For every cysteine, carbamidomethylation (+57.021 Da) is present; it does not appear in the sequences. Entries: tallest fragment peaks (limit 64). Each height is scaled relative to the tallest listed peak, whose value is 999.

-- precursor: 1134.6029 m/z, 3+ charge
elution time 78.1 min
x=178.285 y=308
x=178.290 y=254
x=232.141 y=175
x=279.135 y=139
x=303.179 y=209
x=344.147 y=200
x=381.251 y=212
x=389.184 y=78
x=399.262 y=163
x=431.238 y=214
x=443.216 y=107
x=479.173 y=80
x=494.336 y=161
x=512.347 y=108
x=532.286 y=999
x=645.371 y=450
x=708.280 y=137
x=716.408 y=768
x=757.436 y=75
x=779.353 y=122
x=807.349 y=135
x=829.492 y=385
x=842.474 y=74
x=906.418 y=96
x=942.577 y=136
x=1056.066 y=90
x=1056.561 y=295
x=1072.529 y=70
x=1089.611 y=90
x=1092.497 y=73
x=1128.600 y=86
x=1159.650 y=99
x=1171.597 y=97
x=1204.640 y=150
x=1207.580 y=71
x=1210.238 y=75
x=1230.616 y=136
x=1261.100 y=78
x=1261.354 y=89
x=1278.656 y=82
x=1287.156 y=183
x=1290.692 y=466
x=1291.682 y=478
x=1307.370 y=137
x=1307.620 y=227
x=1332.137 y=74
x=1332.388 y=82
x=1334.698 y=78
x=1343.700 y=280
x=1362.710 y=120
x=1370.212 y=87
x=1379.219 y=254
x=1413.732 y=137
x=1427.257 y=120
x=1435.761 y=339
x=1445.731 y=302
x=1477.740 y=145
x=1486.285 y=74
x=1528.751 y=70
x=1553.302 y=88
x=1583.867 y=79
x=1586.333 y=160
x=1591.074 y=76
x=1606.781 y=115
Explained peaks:
y2: 232.141
y3: 303.179
b4-H2O: 381.251
b4: 399.262
y4: 431.238
b5-H2O: 494.336
b5: 512.347
y5: 532.286
y6: 645.371
y7: 716.408
y8: 829.492
y9: 942.577
b20^2: 1056.066
y20^2: 1056.561
y10: 1089.611
precursor-H2O^3: 1128.600
b11: 1159.650
y11: 1204.640
b23^2: 1230.616
b24-NH3^2: 1278.656
b24^2: 1287.156
b12: 1290.692
y12: 1291.682
b25-H2O^2: 1334.698
b25^2: 1343.700
y13: 1362.710
b26-H2O^2: 1370.212
b26^2: 1379.219
y14-CH4SO: 1413.732
b27-NH3^2: 1427.257
b27^2: 1435.761
y27^2: 1445.731
y14: 1477.740
b28^2: 1486.285
b15: 1583.867
y15: 1606.781
Match: ALITLPENAHVMPPVVIEDASDM[Oxidation]LLAITQAGR, high, 99%
PTMs: oxidation on M23 | Precursor error: +3.9 ppm | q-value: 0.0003 | Protein match: DNA topoisomerase 4 subunit A (parC, P0AFI3) | Organism: Escherichia coli | Neutral mass: 3400.787 Da | Stretches of unproven order: A1-T4, P6-V11, P13-V15, V16-I17, G31-R32

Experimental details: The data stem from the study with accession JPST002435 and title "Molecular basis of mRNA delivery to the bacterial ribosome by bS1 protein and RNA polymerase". Sample organism: Escherichia coli. Conditions of this sample: fraction: peptide SEC fraction 5. Proteins were proteolysed with trypsin. The spectra come from Orbitrap Fusion Lumos, and fragmentation was by HCD.